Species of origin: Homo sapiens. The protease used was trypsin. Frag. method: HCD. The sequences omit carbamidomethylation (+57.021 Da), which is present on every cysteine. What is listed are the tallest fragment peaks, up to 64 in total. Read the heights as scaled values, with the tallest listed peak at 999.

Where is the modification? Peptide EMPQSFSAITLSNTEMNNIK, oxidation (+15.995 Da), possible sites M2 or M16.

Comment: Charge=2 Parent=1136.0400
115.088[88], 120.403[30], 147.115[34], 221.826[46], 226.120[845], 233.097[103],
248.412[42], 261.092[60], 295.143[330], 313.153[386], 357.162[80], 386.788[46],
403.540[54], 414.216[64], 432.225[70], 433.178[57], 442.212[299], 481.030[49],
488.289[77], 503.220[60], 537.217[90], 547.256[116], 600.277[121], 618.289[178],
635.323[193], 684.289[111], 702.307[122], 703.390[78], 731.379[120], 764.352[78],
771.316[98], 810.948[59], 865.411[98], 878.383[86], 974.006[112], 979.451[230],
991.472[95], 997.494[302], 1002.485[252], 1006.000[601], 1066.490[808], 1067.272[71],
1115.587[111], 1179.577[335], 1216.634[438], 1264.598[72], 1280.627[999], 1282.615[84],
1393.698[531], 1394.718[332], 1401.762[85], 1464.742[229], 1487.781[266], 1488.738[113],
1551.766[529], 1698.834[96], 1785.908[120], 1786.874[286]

Agreement with y(18)^2+ at 1006.000, y(9) at 1066.490 and y(11) at 1280.627 is found for M16 but not for M2. The peptide is EMPQSFSAITLSNTEM(ox)NNIK; the site is M16.

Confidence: confident
Peak assignments:
147.115: y(1)
226.120: PQ internal
233.097: a(2)
261.092: b(2)
295.143: PQS-H2O internal
313.153: PQS internal
357.162: MPQ internal
488.289: y(4)
547.256: PQSFS internal
618.289: y(5)-NH3
635.323: y(5)
702.307: b(6)-H2O
764.352: y(6)
865.411: y(7)
878.383: b(8)
974.006: y(18)-CH4SO^2+
979.451: y(8)
991.472: b(9)
997.494: y(18)-NH3^2+
1002.485: y(9)-CH4SO
1006.000: y(18)^2+
1066.490: y(9)
1179.577: y(10)
1280.627: y(11)
1393.698: y(12)
1464.742: y(13)
1487.781: y(14)-CH4SO
1551.766: y(14)
1698.834: y(15)
1785.908: y(16)